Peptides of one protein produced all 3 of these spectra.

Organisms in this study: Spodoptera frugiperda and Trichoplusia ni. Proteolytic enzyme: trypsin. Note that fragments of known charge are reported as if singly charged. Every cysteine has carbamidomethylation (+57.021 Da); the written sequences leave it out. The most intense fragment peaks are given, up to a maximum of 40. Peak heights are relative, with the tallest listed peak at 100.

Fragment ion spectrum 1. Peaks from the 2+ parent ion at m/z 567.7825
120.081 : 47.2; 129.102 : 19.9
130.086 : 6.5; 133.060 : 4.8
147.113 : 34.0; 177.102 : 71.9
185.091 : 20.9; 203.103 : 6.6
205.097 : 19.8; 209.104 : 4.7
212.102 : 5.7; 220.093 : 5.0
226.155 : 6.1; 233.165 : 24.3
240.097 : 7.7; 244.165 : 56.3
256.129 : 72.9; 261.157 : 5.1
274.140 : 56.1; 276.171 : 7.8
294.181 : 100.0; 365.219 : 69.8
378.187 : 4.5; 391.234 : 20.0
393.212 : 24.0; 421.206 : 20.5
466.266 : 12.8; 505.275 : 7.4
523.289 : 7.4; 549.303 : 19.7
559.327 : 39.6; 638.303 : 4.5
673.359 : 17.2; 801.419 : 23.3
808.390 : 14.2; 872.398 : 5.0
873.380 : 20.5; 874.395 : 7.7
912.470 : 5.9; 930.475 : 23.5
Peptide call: GFEQNPAFPK [99%]
Fragment matches:
- 147.113: y1
- 244.165: y2
- 391.234: y3
- 559.327: y5
- 673.359: y6
- 801.419: y7
- 930.475: y8
- 205.097: b2
- 129.102: y1-H2O
- 130.086: y1-NH3
- 226.155: y2-H2O
- 912.470: y8-H2O
- 873.380: b8-H2O
- 177.102: a2
- 212.102: int(NP)
- 120.081: immonium F

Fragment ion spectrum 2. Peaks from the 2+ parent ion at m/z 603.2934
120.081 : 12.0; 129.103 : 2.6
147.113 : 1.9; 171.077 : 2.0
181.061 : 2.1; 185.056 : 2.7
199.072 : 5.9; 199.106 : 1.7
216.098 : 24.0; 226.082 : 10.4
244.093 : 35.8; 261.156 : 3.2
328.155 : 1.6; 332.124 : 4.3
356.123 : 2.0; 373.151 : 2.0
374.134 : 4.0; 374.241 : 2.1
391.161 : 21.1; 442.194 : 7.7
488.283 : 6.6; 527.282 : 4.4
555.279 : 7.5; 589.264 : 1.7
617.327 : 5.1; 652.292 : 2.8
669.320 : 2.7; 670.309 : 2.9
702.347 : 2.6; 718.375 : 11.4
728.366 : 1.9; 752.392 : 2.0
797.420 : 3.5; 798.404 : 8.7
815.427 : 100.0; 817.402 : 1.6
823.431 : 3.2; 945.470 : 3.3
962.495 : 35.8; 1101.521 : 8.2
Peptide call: NEFPTENLNK [99%]
Fragment matches:
- 147.113: y1
- 261.156: y2
- 374.241: y3
- 488.283: y4
- 617.327: y5
- 718.375: y6
- 815.427: y7
- 962.495: y8
- 244.093: b2
- 391.161: b3
- 589.264: b5
- 129.103: y1-H2O
- 797.420: y7-H2O
- 798.404: y7-NH3
- 945.470: y8-NH3
- 226.082: b2-H2O
- 373.151: b3-H2O
- 374.134: b3-NH3
- 216.098: a2
- 199.106: int(PT)
- 442.194: int(PTEN)
- 555.279: int(PTENL)
- 669.320: int(PTENLN)
- 120.081: immonium F

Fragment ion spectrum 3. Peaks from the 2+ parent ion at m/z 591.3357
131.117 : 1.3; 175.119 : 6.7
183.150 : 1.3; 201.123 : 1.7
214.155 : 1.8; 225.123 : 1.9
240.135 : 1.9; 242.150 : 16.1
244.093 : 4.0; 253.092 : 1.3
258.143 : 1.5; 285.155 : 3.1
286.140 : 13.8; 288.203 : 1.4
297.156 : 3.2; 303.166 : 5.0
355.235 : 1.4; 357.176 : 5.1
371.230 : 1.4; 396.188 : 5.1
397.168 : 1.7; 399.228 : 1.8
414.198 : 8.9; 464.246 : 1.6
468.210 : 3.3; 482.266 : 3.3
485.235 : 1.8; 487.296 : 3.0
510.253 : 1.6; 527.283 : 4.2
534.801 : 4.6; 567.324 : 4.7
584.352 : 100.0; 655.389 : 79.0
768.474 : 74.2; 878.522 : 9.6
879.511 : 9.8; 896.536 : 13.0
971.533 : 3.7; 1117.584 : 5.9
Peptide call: GDLQLAPAQLR [99%]
Fragment matches:
- 175.119: y1
- 288.203: y2
- 487.296: y4
- 584.352: y5
- 655.389: y6
- 768.474: y7
- 896.536: y8
- 286.140: b3
- 414.198: b4
- 527.283: b5
- 567.324: y5-NH3
- 879.511: y8-NH3
- 396.188: b4-H2O
- 397.168: b4-NH3
- 510.253: b5-NH3
- 258.143: a3
- 214.155: int(LQ-CO)
- 240.135: int(APA)
- 242.150: int(LQ)
- 297.156: int(PAQ)
- 355.235: int(LQL)
- 357.176: int(DLQ)

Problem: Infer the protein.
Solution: 5'-3' exoribonuclease 1 (LOC113502334, A0A7E5WHN5, Trichoplusia ni).